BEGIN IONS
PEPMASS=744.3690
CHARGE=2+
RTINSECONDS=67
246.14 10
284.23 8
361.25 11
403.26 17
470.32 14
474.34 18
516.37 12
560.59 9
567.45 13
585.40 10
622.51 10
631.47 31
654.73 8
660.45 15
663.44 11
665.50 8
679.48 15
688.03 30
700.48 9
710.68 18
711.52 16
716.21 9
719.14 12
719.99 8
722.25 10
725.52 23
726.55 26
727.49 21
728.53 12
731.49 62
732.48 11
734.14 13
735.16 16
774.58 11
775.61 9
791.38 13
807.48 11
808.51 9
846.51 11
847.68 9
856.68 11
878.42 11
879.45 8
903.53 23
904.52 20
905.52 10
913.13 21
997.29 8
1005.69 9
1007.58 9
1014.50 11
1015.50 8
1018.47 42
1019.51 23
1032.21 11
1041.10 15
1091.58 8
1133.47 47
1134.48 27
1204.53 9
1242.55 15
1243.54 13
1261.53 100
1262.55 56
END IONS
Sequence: IIGADN[Deamidated]GDAWIDVK (confidence 0.50) / IIGADN[Deamidated]GDAWLDVK (confidence 0.50)
The sequence fits with Ile and with Leu.
Annotated peaks for the leading candidate:
- y2, 246.14
- b3, 284.23
- y3, 361.25
- b5, 470.32
- y4, 474.34
- y10^2 or b6-H2O, 567.45
- b6, 585.40
- y12^2, 631.47
- y5, 660.45
- y13^2, 688.03
- y6, 731.49
- y6 iso1, 732.48
- y7, 846.51
- y8, 903.53
- b10-NH3, 997.29
- b10, 1014.50
- b10 iso1, 1015.50
- y9, 1018.47
- y9 iso1, 1019.51
- y10, 1133.47
- y10 iso1, 1134.48
- y11, 1204.53
- b12, 1242.55
- b12 iso1, 1243.54
- y12, 1261.53
- y12 iso1, 1262.55

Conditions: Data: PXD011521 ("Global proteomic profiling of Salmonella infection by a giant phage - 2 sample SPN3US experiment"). Digested with trypsin. MS used: LTQ Orbitrap Velos. Fragment m/z values are accurate only to about 0.5.